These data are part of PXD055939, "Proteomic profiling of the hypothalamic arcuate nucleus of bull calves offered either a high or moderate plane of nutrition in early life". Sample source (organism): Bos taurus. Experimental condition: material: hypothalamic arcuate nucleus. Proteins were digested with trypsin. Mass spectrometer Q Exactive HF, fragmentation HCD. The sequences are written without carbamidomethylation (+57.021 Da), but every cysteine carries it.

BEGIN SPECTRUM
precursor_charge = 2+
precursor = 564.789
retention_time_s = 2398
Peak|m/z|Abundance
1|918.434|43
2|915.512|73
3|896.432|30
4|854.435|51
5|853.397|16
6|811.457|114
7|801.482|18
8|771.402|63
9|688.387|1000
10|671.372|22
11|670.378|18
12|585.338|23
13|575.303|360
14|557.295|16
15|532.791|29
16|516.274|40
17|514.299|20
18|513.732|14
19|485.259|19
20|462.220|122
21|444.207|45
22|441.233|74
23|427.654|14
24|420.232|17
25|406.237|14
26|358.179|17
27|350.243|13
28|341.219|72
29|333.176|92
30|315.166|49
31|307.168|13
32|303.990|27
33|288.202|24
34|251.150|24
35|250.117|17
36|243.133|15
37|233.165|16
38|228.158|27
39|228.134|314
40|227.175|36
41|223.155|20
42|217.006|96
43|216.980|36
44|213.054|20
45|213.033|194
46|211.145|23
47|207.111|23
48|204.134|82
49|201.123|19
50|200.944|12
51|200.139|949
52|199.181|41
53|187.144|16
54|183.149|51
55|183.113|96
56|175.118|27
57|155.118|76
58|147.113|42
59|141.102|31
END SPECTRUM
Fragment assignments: 175.118 is y1 +R, 288.202 is y2 +L, 514.299 is y4 +PE, 585.338 is y5 +A, 771.402 is y7 +GE, 918.434 is y8 +M[Oxidation], 211.145 is b2 +PL, 358.179 is b3 +M[Oxidation], 854.435 is y8-64, 183.149 is a2, 532.791 is precursor-64^2
Rank 1: PLM[Oxidation]GEAPELR
Match confidence: 75%
Observed mass: 1127.563 Da